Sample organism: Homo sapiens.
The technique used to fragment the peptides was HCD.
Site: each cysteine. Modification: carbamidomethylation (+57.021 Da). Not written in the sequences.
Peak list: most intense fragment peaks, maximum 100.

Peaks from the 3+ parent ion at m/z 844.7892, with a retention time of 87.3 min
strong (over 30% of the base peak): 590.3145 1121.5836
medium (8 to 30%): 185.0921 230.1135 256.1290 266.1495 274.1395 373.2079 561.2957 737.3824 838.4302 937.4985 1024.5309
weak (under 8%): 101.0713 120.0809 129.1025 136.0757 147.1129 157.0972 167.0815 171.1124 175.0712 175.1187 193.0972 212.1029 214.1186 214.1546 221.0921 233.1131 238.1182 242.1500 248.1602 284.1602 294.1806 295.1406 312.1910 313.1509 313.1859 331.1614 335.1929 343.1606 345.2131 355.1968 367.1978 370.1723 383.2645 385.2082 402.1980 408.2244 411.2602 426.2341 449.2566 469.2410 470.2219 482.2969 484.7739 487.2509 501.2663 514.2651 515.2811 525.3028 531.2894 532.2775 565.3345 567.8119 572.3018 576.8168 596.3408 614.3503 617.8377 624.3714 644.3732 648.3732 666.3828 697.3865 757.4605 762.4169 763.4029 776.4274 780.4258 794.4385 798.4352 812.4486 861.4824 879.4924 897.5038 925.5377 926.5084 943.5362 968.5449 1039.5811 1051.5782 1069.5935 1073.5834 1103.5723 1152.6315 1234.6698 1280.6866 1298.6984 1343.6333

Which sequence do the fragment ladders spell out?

The precursor m/z of 844.7892 at charge 3+ translates to a neutral mass of 2531.346 Da.

For the y series, read from the C-terminus and start from water plus a proton (19.018):
y1 147.1129: +128.0951 = K
y2 248.1602: +101.0473 = T
y3 335.1929: +87.0327 = S
y? 590.3145: +255.1216 = an unread stretch
y? 737.3824: +147.0679 = F
y? 838.4302: +101.0478 = T
y? 937.4985: +99.0683 = V
y? 1024.5309: +87.0324 = S
y? 1121.5836: +97.0527 = P
y? 1234.6698: +113.0862 = L/I
Step from the last y ion to MH+: 1297.68 = an unread stretch

From the N-terminus, the b series, with one proton (1.007) as its origin:
b2 175.0712: +174.0639 = maybe S + S
b3 274.1395: +99.0683 = V
b4 373.2079: +99.0684 = V
b5 487.2509: +114.0430 = N
b? 798.4352: +311.1843 = an unread stretch
b? 897.5038: +99.0686 = V
b? 968.5449: +71.0411 = A
b? 1069.5935: +101.0486 = T
b? 1298.6984: +229.1049 = a gap that fits Q + T (order open)

What the steps support is <gap 174.0639>VVN<gap 311.1843>VAT<gap 229.1049>LPSVTF<gap 255.1216>STK; they leave the rest open. L stands for leucine or isoleucine, which have the same mass.

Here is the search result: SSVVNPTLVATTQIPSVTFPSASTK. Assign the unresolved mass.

The gap of 174.0639 is SS, calculated 174.064.
The gap of 311.1843 is PTL, calculated 311.185.
The gap of 229.1049 is TQ, calculated 229.106.
The gap of 255.1216 is PSA, calculated 255.122.
Its calculated mass is 2531.348 Da, and the precursor gives 2531.346.

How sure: near certain
Peak annotations:
ion	m/z
Imm-Q	101.0713
Imm-F	120.0809
y1-H2O+	129.1025
y1+	147.1129
int. PS-CO	157.0972
int. PS-H2O	167.0815
int. VA	171.1124
b2+	175.0712
int. PS	185.0921
int. NP	212.1029
int. VN	214.1186
int. QI-CO	214.1546
int. TQ	230.1135
int. QI	242.1500
y2+	248.1602
b3-H2O+	256.1290
int. PSV-H2O	266.1495
b3+	274.1395
int. PSV	284.1602
int. PTL-H2O	294.1806
int. NPT-H2O	295.1406
int. PTL	312.1910
int. NPT	313.1509
int. VVN	313.1859
int. TTQ	331.1614
y3+	335.1929
int. PSAS	343.1606
a4+	345.2131
b4-H2O+	355.1968
b4+	373.2079
int. PSVT	385.2082
int. ATTQ	402.1980
int. PTLV	411.2602
int. NPTL	426.2341
b5-H2O+	469.2410
b5-NH3+	470.2219
int. PTLVA	482.2969
b5+	487.2509
int. PSVTF	532.2775
y11++	561.2957
y6-H2O+	572.3018
y6+	590.3145
y12++	617.8377
y7+	737.3824
b8-H2O+	780.4258
b8+	798.4352
y8+	838.4302
b9-H2O+	879.4924
b9+	897.5038
y9+	937.4985
b10+	968.5449
y10+	1024.5309
b11-H2O+	1051.5782
b11+	1069.5935
y11-H2O+	1103.5723
y11+	1121.5836
b12-H2O+	1152.6315
y12+	1234.6698
b13-H2O+	1280.6866
b13+	1298.6984